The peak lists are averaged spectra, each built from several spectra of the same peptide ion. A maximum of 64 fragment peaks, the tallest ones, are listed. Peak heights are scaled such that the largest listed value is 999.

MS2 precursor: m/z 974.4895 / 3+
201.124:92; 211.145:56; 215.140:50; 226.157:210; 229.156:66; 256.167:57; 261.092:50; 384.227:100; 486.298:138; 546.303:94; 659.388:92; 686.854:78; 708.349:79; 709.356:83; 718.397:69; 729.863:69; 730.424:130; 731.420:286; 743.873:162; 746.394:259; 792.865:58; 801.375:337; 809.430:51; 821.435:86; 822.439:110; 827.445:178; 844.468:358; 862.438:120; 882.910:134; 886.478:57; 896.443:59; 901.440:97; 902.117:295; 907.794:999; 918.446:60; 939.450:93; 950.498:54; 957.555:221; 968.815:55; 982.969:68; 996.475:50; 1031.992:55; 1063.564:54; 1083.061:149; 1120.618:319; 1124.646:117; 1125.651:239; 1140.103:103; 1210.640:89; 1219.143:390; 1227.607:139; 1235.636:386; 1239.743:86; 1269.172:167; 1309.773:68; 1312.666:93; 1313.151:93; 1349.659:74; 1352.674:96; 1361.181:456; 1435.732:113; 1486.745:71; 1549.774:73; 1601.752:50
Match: SIPGISFIRDYADNHDYINALANSVR (0.99)
Formula: C129H197N37O41
Explained intensity: 53%
Cleavages seen: 14 of 25
Protein: Ferrochelatase (hemH, P23871)
Position in protein: 152-177
Residues the ladder does not order: S1-I2, G4-I5, S6-R9, Y11-D13, A22-R26
Interpreted peaks: 201.124 is b2, 211.145 is int. IP, 256.167 is int. ALA, 486.298 is b9^2, 546.303 is y5, 659.388 is y6, 686.854 is y12^2, 709.356 is b13-H2O^2, 730.424 is y7, 743.873 is y13^2, 827.445 is y8-NH3, 844.468 is y8, 901.440 is b16^2, 907.794 is y24^3, 918.446 is y16^2, 957.555 is y9, 968.815 is p-NH3^3, 982.969 is b17^2, 1120.618 is y10, 1227.607 is y21^2, 1235.636 is y11, 1312.666 is y23^2, 1313.151 is y23^2+i, 1352.674 is y24-NH3^2, 1361.181 is y24^2, 1435.732 is b13, 1486.745 is y13, 1549.774 is b14

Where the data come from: The analysed material came from Escherichia coli. Peptides were fragmented with HCD.